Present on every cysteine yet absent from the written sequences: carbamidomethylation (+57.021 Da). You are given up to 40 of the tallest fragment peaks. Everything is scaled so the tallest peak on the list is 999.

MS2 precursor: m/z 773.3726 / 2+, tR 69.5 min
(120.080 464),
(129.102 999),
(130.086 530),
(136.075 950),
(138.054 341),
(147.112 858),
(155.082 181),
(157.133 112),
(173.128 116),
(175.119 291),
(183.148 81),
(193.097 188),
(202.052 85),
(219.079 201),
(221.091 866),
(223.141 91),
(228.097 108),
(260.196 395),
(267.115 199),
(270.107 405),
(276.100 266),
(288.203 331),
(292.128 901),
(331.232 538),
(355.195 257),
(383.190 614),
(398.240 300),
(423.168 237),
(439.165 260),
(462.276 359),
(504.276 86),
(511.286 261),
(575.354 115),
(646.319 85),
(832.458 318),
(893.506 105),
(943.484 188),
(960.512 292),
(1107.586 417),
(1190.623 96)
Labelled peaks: 120.080 imm. F, 129.102 y1-H2O, 130.086 y1-NH3, 136.075 imm. Y, 147.112 y1, 193.097 a2, 219.079 internal AM[Oxidation], 221.091 b2, 260.196 y2, 276.100 internal GAM[Oxidation], 292.128 b3, 331.232 y3, 423.168 internal M[Oxidation]FQ, 439.165 b4, 462.276 y4, 575.354 y5, 832.458 y7, 943.484 y8-NH3, 960.512 y8, 1107.586 y9, 1190.623 y10-CH4SO
Match: YGAM[Oxidation]FQEQLMALK
Confidence: 0.99
Also possible: nothing close
Modified residues: oxidation on M4; Formula: C69H108N16O20S2; Calculated mass: 1544.7367 Da; Precursor mass error: -3.9 ppm; Intensity explained: 70%; Backbone bonds with an ion: 10 of 12; Taxon: Mus musculus; Observed mass: 1544.731 Da; Residues the ladder does not order: Y1-G2, E7-Q8

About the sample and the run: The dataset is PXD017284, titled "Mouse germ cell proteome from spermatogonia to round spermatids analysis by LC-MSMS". The sample comes from Mus musculus. Peptides were produced with trypsin as the protease. Spectra were recorded on Q Exactive HF using HCD fragmentation.